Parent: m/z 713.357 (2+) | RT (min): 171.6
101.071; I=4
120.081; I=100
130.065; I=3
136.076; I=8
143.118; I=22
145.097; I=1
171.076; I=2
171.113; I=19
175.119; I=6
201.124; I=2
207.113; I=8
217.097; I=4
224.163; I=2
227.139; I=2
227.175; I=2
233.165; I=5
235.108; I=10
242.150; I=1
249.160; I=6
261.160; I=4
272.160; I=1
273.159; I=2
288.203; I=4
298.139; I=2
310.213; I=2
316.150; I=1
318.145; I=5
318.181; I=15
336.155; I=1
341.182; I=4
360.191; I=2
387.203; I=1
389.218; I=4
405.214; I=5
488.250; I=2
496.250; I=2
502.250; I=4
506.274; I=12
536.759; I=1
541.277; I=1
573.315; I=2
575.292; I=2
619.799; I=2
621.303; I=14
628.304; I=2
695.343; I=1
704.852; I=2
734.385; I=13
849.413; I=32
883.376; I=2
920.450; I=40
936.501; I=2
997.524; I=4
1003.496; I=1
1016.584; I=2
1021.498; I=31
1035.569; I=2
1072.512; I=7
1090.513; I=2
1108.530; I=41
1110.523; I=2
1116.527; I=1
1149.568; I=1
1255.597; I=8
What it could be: {"GLFSTADLDSMLR": 0.99}
Elemental formula: C61H100N16O21S | Theoretical neutral mass: 1424.6970 Da | Bonds covered: 9 of 12 | Source protein: Ribosomal oxygenase 1 (RIOX1, Q9H6W3) | Residues: 240-252 | Protein's organism: Homo sapiens | Residues whose order the peaks leave open: G1-L2, T5-A6, S10-M11
Matched peaks: y(1) at 175.119 | y(2) at 288.203 | y(4) at 506.274 | y(5) at 621.303 | y(6) at 734.385 | y(7) at 849.413 | y(9) at 1021.498 | y(10) at 1108.530 | y(11) at 1255.597 | y(11)^2 at 628.304 | b(2) at 171.113 | b(3) at 318.181 | b(4) at 405.214 | y(9)-H2O at 1003.496 | y(9)-H2O^2 at 502.250 | y(10)-H2O at 1090.513 | b(4)-H2O at 387.203 | b(5)-H2O at 488.250 | a(2) at 143.118 | internal-FS-CO at 207.113 | internal-FS-H2O at 217.097 | internal-LF-CO at 233.165 | internal-FS at 235.108 | internal-LF at 261.160 | internal-LDS-H2O at 298.139 | internal-LDS at 316.150 | internal-FST-H2O at 318.145 | internal-FST at 336.155 | imm. F at 120.081

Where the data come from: The sample derives from Homo sapiens. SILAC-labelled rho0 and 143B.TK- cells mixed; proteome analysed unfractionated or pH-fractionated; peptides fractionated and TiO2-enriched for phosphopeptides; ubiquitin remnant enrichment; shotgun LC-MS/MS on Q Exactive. Sample conditions: material: cells; strain: 143B.TK- and its rho0 derivative (mixed); method: SILAC labelling, Q Exactive; silac mix: rho0 cells versus parental 143B.TK- cells. Acquired with HCD fragmentation.